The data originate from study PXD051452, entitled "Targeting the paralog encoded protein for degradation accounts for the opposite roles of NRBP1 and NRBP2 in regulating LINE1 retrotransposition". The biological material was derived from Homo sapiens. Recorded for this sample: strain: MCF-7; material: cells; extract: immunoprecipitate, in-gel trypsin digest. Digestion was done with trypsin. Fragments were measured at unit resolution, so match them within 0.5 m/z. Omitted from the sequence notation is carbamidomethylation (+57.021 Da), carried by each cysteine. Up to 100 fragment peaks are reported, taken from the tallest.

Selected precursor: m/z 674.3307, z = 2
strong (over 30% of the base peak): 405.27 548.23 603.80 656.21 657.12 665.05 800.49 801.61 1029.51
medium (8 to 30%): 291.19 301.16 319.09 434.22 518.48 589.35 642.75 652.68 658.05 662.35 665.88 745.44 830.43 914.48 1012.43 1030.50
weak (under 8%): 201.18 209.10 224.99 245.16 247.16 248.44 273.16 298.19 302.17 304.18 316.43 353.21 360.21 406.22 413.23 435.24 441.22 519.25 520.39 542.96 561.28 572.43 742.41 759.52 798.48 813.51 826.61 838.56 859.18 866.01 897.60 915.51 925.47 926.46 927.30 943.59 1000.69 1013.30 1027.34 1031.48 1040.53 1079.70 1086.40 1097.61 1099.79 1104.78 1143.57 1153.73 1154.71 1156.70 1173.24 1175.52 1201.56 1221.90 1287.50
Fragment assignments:
800.49: y7
1029.51: y9
665.05: precursor-H2O(2+)
801.61: y7+i
405.27: y3
548.23: b4
914.48: y8
1030.50: y9+i
434.22: b3
518.48: y4
301.16: b2-H2O
830.43: b7
291.19: a2
319.09: b2
1012.43: y9-NH3
589.35: y5
943.59: b8
925.47: b8-H2O
520.39: a4
435.24: b3+i
742.41: b6-NH3
304.18: y2
813.51: b7-NH3
1013.30: y9-NH3+i
Candidate: [Acetyl]-YLDNPNALTER
How sure: favoured
Alternative assignments: none
Precursor neutral mass: 1346.647 Da